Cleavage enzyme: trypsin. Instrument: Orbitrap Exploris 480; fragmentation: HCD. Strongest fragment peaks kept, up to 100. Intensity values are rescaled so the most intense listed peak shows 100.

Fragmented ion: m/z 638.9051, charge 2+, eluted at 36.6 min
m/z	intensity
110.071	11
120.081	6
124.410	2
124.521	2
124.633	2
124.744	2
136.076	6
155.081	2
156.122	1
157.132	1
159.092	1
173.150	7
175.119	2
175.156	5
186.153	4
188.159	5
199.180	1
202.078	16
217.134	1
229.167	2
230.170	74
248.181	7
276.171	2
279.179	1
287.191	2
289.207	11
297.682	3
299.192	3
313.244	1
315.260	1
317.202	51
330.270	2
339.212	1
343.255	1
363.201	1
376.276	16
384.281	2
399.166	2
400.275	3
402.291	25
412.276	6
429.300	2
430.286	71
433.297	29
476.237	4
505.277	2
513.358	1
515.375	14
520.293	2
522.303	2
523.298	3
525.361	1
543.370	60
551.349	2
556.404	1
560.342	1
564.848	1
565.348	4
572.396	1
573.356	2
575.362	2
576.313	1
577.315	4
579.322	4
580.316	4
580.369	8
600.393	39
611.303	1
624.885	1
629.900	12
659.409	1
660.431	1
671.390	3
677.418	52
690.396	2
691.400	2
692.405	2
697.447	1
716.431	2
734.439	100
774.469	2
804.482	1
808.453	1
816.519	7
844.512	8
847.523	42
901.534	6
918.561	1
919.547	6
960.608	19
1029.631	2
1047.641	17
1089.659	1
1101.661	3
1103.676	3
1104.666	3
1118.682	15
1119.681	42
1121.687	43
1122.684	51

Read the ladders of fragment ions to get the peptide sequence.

Neutral precursor mass: 1275.796 Da, from m/z 638.9051 at charge 2+.

y ions, from the C-terminus, starting at water plus a proton (19.018):
y1 376.276: +357.258 = K(+229.16)
y2 433.297: +57.021 = G
y3 580.369: +147.072 = F
y4 677.418: +97.049 = P
y5 734.439: +57.021 = G
y6 847.523: +113.084 = L/I
y7 960.608: +113.085 = L/I
From the final y ion to the whole peptide (MH+): 316.19 = S with the terminal +229.16

b series (read from the N-terminus; start 1.007, a proton):
b1 317.202: +316.195 = S with the terminal +229.16
b2 430.286: +113.084 = L/I
b3 543.370: +113.084 = L/I
b4 600.393: +57.023 = G
b5 697.447: +97.054 = P
b6 844.512: +147.065 = F
b7 901.534: +57.022 = G
What remains between the final b ion and the whole peptide (MH+, less water)? 357.26 = K(+229.16)

The match is the peptide (tmt)-SLLGPFGK(tmt). Its calculated mass is 1275.796 Da. The ladders do not distinguish L from I.

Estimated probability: 99%
Ions assigned: 376.28 (y1), 433.30 (y2), 580.37 (y3), 677.42 (y4), 339.21 (y4++), 734.44 (y5), 847.52 (y6), 960.61 (y7), 317.20 (b1), 430.29 (b2), 543.37 (b3), 600.39 (b4), 697.45 (b5), 844.51 (b6), 901.53 (b7), 659.41 (y4-H2O), 412.28 (b2-H2O), 525.36 (b3-H2O), 289.21 (a1), 402.29 (a2), 515.38 (a3), 572.40 (a4), 816.52 (a6), 629.90 (parent-H2O++), 155.08 (internal-GP), 120.08 (imm(F)), 230.17 (cleaved tag)